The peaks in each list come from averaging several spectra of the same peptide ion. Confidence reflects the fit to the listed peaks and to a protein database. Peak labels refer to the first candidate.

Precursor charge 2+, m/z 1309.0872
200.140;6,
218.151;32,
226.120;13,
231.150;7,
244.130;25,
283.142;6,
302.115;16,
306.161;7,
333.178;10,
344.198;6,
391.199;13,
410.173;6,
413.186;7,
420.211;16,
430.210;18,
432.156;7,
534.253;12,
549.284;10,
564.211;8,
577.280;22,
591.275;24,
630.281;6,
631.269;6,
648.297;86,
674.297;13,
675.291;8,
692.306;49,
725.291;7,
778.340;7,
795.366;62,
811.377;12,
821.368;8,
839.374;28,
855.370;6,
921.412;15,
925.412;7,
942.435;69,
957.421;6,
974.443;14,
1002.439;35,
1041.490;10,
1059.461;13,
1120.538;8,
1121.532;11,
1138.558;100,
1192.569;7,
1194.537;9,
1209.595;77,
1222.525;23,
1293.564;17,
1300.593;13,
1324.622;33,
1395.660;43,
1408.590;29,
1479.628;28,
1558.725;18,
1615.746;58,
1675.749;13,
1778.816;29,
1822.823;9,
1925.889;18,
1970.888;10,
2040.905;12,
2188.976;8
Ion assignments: 218.151 y_2; 333.178 y_3; 420.211 y_4; 534.253 y_5; 591.275 y_6; 648.297 y_7; 795.366 y_8; 942.435 y_9; 1138.558 y_11; 1209.595 y_12; 1324.622 y_13; 1395.660 y_14; 1558.725 y_15; 1615.746 y_16; 1778.816 y_17; 1925.889 y_18; 2040.905 y_19; 244.130 b_2; 430.210 b_3; 577.280 b_4; 692.306 b_5; 839.374 b_6; 1002.439 b_7; 1059.461 b_8; 1222.525 b_9; 1293.564 b_10; 1408.590 b_11; 1479.628 b_12; 1675.749 b_14; 1822.823 b_15; 200.140 y_2-H2O; 630.281 y_7-H2O; 631.269 y_7-NH3; 778.340 y_8-NH3; 925.412 y_9-NH3; 1120.538 y_11-H2O; 1121.532 y_11-NH3; 1192.569 y_12-NH3; 226.120 b_2-H2O; 413.186 b_3-NH3; 674.297 b_5-H2O; 821.368 b_6-H2O; 549.284 a_4; 811.377 a_6; 974.443 a_7; 1194.537 a_9; 302.115 internal-DW; 344.198 internal-PVF; 410.173 internal-FDF; 564.211 internal-DWFD; 675.291 b_5-H2O iso1
Likeliest peptide: KDWFDFYGYADAPVFFGGNSDAK, almost certain
PTMs: none | Calculated monoisotopic mass: 2616.1598 Da | Matched intensity: 91% | Backbone bonds with an ion: 19 of 22 | Protein: Nucleoside-specific channel-forming protein Tsx (tsx, P0A927) | Taxon: Escherichia coli | Order not fixed by the main ion series: K1-D2, P13-V14, A22-K23

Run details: Biological source: Escherichia coli. The fragmentation method was HCD.